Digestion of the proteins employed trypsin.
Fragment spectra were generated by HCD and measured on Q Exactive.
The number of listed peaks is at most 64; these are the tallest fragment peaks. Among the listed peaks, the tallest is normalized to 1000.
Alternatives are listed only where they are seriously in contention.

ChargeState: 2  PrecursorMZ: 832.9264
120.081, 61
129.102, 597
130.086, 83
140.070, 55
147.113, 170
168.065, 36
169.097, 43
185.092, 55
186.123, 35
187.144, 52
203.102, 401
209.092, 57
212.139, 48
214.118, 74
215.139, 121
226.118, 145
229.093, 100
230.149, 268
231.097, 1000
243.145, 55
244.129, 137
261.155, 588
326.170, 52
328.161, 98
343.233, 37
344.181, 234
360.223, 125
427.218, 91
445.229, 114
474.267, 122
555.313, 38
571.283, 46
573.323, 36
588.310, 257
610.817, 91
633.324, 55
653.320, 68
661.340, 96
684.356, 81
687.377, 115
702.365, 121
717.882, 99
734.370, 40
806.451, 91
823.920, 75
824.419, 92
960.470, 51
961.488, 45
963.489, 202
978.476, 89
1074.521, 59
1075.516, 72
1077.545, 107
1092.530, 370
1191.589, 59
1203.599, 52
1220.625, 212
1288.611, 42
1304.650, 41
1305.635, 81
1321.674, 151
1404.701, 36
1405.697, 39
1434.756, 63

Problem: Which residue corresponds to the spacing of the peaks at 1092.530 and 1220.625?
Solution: Here the gap is 128.095, a match for lysine (K) with its residue mass of 128.095.

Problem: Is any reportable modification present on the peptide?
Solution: Modifications to report: none.

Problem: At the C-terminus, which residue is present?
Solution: K (lysine).

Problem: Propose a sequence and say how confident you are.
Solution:
1. TELTKEEFVNNVNK 99%

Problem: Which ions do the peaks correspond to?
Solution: 147.113 -> y1, 261.155 -> y2, 360.223 -> y3, 474.267 -> y4, 588.310 -> y5, 687.377 -> y6, 963.489 -> y8, 1092.530 -> y9, 1220.625 -> y10, 610.817 -> y10 2+, 1321.674 -> y11, 661.340 -> y11 2+, 1434.756 -> y12, 717.882 -> y12 2+, 231.097 -> b2, 344.181 -> b3, 445.229 -> b4, 573.323 -> b5, 702.365 -> b6, 978.476 -> b8, 1077.545 -> b9, 1191.589 -> b10, 1305.635 -> b11, 653.320 -> b11 2+, 1404.701 -> b12, 129.102 -> y1-H2O, 130.086 -> y1-NH3, 243.145 -> y2-H2O, 244.129 -> y2-NH3, 571.283 -> y5-NH3, 1074.521 -> y9-H2O, 1203.599 -> y10-NH3, 1304.650 -> y11-NH3, 326.170 -> b3-H2O, 427.218 -> b4-H2O, 555.313 -> b5-H2O, 684.356 -> b6-H2O, 960.470 -> b8-H2O, 1288.611 -> b11-NH3, 203.102 -> a2, 823.920 -> precursor-H2O 2+, 824.419 -> precursor-NH3 2+, 186.123 -> VN-CO internal, 187.144 -> LT-CO internal, 212.139 -> TK-H2O internal, 214.118 -> VN internal, 215.139 -> LT internal, 229.093 -> NN internal, 230.149 -> TK internal, 328.161 -> VNN internal, 343.233 -> LTK internal, 120.081 -> immonium F, 1075.516 -> y9-H2O 13C, 1405.697 -> b12 13C